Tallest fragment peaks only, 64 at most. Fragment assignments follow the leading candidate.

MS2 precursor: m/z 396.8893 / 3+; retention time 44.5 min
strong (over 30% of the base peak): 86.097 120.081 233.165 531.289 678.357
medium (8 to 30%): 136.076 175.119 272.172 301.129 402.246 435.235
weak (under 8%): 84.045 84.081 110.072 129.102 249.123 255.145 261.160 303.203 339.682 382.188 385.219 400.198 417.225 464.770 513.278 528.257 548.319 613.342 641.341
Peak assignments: 84.045 is immonium Q-NH3; 86.097 is immonium L/I; 110.072 is immonium H; 136.076 is immonium Y; 175.119 is y1; 255.145 is y2-NH3; 272.172 is y2; 301.129 is b2; 382.188 is b3-H2O; 400.198 is b3; 417.225 is y3-H2O; 435.235 is y3; 528.257 is b4; 531.289 is y4-NH3; 548.319 is y4; 613.342 is a5; 641.341 is b5
Plausible peptides:
1. HYVQLLYPR - 99%
Mods: none
Error: +0.8 ppm
Cleavages seen: 7 of 8
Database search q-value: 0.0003
Protein: BEN domain-containing protein 3 (Bend3, Q6PAL0)
Organism: Mus musculus

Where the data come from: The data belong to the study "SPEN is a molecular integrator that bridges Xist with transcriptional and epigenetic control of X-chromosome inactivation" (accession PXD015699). The sample was sourced from Mus musculus. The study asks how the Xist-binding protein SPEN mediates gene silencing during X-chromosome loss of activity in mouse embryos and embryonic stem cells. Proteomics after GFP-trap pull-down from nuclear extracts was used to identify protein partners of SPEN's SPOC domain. Experimental condition: material: nuclear extract; extract: GFP-trap immunoprecipitate. Protein digestion was performed with trypsin. Recorded with HCD fragmentation (instrument: Q Exactive HF-X).